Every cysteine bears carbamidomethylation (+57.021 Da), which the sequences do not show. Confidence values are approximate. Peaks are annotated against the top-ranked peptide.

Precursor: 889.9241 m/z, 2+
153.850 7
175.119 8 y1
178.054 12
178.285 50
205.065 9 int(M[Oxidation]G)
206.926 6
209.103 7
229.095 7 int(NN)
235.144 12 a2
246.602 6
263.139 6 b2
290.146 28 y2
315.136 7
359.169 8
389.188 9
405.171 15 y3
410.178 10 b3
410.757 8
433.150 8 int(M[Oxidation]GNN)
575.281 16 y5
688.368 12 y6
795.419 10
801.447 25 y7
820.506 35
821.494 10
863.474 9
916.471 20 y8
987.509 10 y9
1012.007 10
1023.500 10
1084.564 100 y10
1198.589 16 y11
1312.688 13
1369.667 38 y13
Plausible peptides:
1. YVM[Oxidation]GNNPADLLAVDS[Formyl]R: very likely
Elemental formula: C75H119N21O27S | Precursor error: +1.8 ppm | Intensity explained: 61% | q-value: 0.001 | Source protein: Desmoglein-1 (DSG1, Q02413) | Location: 423-438 | Order not fixed by the main ion series: Y1-V2, G4-N5, A12-V13

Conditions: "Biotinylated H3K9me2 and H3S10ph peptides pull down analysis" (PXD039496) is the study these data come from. Material from Mus musculus was analysed. The sample: strain: EGFP-SSC cell line; material: spermatogonial stem cell lysate; treatment: H3K9me2 peptide bait; time: 48 h differentiation co-culture; extract: biotin-streptavidin peptide pull-down, on-bead digest. Peptides were generated by digestion with trypsin. Acquired on Orbitrap Fusion Lumos. Peaks come from MaxQuant's processed lists, in which most multiply charged fragments are given as 1+.